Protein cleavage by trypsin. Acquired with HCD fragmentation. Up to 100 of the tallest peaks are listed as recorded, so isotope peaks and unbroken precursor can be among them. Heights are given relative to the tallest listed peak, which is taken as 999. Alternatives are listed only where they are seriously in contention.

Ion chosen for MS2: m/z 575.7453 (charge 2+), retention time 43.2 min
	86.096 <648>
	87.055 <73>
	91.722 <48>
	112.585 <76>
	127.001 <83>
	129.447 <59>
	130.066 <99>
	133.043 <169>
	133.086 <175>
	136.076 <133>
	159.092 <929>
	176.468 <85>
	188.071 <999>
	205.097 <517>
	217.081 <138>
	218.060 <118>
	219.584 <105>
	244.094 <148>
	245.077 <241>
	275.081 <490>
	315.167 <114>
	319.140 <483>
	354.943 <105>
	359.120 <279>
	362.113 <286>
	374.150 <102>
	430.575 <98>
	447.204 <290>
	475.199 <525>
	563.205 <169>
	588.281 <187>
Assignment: unassigned
Observed mass: 1149.476 Da